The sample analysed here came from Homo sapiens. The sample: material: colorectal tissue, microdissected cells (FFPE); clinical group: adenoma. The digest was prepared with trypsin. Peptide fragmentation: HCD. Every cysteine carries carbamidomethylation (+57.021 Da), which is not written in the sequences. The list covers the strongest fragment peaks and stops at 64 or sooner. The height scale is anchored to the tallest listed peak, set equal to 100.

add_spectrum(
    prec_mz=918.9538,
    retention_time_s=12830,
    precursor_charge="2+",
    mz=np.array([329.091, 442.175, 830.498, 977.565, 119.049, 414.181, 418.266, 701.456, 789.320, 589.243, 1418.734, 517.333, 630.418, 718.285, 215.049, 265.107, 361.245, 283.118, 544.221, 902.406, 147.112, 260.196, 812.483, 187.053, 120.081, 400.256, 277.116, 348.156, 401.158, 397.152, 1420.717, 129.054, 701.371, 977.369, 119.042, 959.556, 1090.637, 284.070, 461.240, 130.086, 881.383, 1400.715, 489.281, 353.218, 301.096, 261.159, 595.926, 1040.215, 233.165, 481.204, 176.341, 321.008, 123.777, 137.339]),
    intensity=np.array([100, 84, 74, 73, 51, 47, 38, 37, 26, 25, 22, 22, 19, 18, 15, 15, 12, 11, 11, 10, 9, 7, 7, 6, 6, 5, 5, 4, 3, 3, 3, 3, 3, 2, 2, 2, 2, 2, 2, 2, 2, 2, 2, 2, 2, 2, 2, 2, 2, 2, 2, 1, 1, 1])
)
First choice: (+43.01)-DDKCANLFEALVGTLK
Assignment confidence: probable
Calculated mass: 1835.9087 Da; Organism: Homo sapiens; Residues the ladder does not order: D1-N6
Peak identities: y1 at 147.112, y2 at 260.196, y3 at 361.245, y4 at 418.266, y5 at 517.333, y6 at 630.418, y7 at 701.456, y8 at 830.498, y9 at 977.565, y9 2+ at 489.281, y10 at 1090.637, y1-NH3 at 130.086, y4-H2O at 400.256, y8-H2O at 812.483, y9-H2O at 959.556, y13-NH3 at 1418.734, int. LF-CO at 233.165, int. LF at 261.159, int. FE at 277.116, int. FEA at 348.156, int. LFEA at 461.240, imm(F) at 120.081